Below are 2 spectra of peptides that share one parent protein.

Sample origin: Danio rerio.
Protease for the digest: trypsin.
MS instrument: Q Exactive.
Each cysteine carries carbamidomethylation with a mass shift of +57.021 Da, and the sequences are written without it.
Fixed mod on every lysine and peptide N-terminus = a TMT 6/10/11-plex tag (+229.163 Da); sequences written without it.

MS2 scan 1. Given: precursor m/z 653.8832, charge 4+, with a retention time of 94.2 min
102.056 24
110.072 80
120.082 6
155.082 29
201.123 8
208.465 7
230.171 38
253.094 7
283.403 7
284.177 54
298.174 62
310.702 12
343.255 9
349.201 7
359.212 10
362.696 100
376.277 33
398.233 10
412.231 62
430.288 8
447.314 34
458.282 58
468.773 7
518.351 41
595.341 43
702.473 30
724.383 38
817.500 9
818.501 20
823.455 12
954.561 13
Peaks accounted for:
376.277	y1 +K
447.314	y2 +A
518.351	y3 +A
702.473	y5 +AL
817.500	y6 +D
954.561	y7 +H
359.212	b1 +E
458.282	b2 +V
595.341	b3 +H
298.174	b3++
724.383	b4 +E
362.696	b4++
823.455	b5 +V
412.231	b5++
468.773	b6++ +L
430.288	a2
155.082	internal-PG
253.094	internal-HD
102.056	imm. E
110.072	imm. H
230.171	whole tag
Proposed sequence: EVHEVLLPGLQTLHDALAAK
Probability: 99%

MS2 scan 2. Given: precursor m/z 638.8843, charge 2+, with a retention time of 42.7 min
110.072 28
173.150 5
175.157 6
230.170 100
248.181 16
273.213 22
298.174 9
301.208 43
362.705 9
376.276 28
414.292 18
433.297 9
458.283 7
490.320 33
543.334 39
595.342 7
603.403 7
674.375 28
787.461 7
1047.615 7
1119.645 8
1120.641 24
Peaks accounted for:
376.276	y1 +K
433.297	y2 +G
490.320	y3 +G
603.403	y4 +L
301.208	b1 +A
414.292	b2 +I
543.334	b3 +E
674.375	b4 +M
787.461	b5 +L
273.213	a1
230.170	whole tag
Proposed sequence: AIEMLGGK
Probability: 99%

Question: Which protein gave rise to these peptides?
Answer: Fumarate hydratase, mitochondrial (fh, Q7SX99).

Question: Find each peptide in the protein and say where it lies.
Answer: AIEMLGGK (160-167), EVHEVLLPGLQTLHDALAAK (201-220).

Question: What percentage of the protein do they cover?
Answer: Coverage: 28 of 509 residues, 6%.